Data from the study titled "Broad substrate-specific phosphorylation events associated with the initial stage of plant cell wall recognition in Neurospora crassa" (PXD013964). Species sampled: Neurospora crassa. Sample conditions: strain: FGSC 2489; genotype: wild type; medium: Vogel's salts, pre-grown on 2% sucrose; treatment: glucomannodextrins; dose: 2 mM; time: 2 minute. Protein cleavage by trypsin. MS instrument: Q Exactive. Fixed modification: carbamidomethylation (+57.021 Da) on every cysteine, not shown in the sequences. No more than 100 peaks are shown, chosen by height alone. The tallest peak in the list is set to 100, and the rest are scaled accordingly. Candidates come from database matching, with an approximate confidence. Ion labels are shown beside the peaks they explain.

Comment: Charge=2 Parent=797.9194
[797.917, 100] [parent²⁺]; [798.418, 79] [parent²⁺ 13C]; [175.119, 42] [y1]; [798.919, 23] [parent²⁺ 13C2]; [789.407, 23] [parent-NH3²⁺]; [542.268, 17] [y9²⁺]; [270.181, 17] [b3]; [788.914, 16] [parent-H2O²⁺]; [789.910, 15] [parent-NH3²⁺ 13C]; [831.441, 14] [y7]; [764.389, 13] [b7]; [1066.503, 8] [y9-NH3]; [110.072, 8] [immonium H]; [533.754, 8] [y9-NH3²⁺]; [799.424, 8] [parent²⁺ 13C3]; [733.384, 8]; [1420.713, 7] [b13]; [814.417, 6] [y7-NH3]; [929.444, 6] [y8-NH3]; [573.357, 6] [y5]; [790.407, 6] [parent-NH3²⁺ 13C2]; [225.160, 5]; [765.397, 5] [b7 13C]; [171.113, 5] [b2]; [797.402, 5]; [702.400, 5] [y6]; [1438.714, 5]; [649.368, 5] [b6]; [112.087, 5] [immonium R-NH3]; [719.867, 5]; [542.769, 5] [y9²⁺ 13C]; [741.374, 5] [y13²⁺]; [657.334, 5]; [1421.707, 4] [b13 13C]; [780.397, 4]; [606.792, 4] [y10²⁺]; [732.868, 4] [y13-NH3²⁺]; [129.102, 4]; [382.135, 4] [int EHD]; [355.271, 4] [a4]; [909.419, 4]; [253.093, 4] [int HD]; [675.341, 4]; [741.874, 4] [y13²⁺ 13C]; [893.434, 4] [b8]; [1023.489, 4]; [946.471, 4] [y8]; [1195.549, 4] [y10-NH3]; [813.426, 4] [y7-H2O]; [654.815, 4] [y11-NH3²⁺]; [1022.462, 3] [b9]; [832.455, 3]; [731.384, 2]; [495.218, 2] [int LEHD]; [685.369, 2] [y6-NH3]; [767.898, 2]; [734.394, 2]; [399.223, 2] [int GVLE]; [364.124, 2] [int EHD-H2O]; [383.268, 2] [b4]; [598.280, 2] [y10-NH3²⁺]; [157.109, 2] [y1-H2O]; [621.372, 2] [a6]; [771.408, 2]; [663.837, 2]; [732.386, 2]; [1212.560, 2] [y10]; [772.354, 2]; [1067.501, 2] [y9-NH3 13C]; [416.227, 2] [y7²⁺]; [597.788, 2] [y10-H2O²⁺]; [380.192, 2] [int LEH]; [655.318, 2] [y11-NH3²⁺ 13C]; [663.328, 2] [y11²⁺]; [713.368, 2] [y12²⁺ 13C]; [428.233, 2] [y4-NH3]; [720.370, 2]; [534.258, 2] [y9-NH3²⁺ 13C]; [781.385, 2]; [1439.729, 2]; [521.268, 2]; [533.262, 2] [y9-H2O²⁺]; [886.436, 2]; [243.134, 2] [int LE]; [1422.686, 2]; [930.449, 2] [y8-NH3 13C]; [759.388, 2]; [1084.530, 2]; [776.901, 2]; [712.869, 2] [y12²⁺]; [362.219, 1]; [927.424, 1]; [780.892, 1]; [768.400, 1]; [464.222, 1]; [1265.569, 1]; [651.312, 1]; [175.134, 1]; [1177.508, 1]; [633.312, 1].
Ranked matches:
1. IGVLEHDEEKGGRR: 0.99
Modified residues: none; Theoretical neutral mass: 1593.8223 Da; Explained intensity: 85%; Source protein: 40S ribosomal protein S19 (NCU07826, Q7SBD8); Species: Neurospora crassa; Precursor neutral mass: 1593.824 Da